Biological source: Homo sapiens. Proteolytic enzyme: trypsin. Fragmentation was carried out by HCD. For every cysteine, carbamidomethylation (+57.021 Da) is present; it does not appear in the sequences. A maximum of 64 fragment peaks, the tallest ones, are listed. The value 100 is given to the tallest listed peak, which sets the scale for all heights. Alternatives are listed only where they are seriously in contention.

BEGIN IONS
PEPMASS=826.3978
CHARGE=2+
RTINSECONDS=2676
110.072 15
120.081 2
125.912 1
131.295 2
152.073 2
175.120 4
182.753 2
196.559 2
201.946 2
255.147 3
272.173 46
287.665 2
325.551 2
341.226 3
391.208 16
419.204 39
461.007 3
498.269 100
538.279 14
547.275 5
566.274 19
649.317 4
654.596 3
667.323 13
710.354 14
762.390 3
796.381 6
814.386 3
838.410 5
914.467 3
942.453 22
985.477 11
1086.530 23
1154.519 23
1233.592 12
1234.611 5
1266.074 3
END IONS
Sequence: [Gln->pyro-Glu]-QVAHFTFQPDPEPR
Reliability: 99%
PTMs: cyclisation to pyroglutamate on the N-terminus; Formula: C76H106N20O22; Theoretical neutral mass: 1650.7791 Da; Precursor mass error: +1.2 ppm; From protein: 2-oxoisovalerate dehydrogenase subunit beta, mitochondrial (BCKDHB, P21953); Protein positions: 50-63; Observed mass: 1650.781 Da
Peak identities: 498.269 -> y4, 272.173 -> y2, 419.204 -> b4, 1154.519 -> b10, 1086.530 -> y9, 942.453 -> b8, 566.274 -> b5, 391.208 -> a4, 110.072 -> imm H, 538.279 -> a5, 710.354 -> y6, 667.323 -> b6, 1233.592 -> y10, 985.477 -> y8, 796.381 -> b7-H2O, 838.410 -> y7, 649.317 -> b6-H2O, 175.120 -> y1, 814.386 -> b7, 255.147 -> y2-NH3, 120.081 -> imm F